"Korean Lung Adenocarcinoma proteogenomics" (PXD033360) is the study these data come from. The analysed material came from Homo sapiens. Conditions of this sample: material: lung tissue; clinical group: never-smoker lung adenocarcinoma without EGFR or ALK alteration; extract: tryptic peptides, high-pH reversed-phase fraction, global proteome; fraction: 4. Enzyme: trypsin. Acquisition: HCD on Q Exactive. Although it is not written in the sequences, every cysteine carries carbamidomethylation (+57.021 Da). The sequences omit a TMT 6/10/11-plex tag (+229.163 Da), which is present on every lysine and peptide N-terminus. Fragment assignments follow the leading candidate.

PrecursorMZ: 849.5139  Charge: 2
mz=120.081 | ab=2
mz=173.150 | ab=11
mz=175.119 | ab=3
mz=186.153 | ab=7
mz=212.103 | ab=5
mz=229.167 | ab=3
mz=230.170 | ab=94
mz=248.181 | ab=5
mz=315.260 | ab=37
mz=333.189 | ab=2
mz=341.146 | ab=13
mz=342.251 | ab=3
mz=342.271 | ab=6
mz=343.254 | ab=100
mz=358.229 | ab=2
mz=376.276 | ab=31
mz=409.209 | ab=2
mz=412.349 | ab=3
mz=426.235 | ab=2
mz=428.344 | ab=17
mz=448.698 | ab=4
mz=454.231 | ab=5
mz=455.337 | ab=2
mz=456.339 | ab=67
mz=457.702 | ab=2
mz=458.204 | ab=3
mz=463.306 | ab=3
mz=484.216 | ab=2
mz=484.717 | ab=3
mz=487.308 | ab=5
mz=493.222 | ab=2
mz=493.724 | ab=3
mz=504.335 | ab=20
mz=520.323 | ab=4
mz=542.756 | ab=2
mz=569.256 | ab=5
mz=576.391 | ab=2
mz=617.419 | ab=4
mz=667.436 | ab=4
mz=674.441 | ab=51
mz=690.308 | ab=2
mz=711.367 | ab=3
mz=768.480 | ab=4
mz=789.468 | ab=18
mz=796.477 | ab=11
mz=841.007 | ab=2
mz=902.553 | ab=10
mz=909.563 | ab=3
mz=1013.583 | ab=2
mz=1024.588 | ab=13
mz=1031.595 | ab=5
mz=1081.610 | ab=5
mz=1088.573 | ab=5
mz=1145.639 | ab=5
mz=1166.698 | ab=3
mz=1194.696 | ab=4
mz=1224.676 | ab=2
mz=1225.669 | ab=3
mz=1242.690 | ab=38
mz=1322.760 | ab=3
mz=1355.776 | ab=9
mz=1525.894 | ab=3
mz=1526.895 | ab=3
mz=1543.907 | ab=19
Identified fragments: 376.276 y1, 504.335 y2, 617.419 y3, 674.441 y4, 789.468 y5, 902.553 y6, 1031.595 y7, 1145.639 y8, 1242.690 y9, 1355.776 y10, 343.254 b1, 456.339 b2, 667.436 b4, 796.477 b5, 909.563 b6, 1024.588 b7, 1081.610 b8, 1194.696 b9, 1322.760 b10, 487.308 y2-NH3, 1013.583 y7-H2O, 1224.676 y9-H2O, 1225.669 y9-NH3, 315.260 a1, 428.344 a2, 768.480 a5, 1166.698 a9, 841.007 prec-NH3²⁺, 212.103 int(PN), 341.146 int(PNE), 454.231 int(LPNE), 569.256 int(PNEID), 230.170 cleaved tag
Candidate: LLPNEIDGLQK
Reliability: secure, 99%
Other possibilities: none
Mods: only the fixed ones | Calculated monoisotopic mass: 1697.0129 Da | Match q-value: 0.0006 | Precursor neutral mass: 1697.013 Da | Specificity: one end was not made by the enzyme | Residues the ladder does not order: none